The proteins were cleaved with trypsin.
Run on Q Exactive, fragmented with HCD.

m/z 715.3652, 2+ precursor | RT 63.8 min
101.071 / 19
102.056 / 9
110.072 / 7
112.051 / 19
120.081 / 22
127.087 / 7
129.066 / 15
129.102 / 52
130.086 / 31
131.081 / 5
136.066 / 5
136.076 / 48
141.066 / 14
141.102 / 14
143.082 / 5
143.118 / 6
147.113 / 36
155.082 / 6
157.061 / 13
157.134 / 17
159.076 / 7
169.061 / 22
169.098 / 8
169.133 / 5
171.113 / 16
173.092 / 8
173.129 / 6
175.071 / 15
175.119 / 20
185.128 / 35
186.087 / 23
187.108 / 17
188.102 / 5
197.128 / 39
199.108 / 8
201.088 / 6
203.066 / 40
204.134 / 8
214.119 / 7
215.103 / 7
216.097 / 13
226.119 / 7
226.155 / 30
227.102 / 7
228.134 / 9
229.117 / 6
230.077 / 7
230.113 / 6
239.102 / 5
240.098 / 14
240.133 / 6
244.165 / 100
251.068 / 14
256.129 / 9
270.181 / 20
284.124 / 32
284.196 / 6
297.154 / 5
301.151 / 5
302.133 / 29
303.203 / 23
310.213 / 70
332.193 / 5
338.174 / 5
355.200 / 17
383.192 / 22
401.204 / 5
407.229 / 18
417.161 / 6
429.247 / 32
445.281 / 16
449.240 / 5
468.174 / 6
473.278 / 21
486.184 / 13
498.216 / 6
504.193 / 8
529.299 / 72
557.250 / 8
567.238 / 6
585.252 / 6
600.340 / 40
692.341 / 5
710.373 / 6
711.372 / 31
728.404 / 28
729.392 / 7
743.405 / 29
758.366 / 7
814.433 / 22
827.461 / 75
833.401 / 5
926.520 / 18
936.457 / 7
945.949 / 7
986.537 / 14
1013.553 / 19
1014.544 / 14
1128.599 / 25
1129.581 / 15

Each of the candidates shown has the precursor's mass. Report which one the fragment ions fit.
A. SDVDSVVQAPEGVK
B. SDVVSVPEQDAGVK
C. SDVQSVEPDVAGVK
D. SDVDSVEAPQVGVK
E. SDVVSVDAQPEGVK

A
The counts of b and y ions that match are 13 for A, 6 for B, 6 for C, 10 for D and 8 for E.

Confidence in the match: high, 99%
Peaks accounted for: y8+ 827.461; y5+ 529.299; y1-H2O+ 129.102; y6+ 600.340; b2+ 203.066; y1+ 147.113; b3-H2O+ 284.124; y7-NH3+ 711.372; y1-NH3+ 130.086; b3+ 302.133; y7+ 728.404; y11+ 1128.599; y3+ 303.203; int PEGV 383.192; imm(Q) 101.071; y10+ 1013.553; y9+ 926.520; a2+ 175.071; b5-H2O+ 486.184; imm(E) 102.056; b5+ 504.193; b4+ 417.161; b6-H2O+ 585.252; y7-H2O+ 710.373; int QAP 297.154; int VDSV 401.204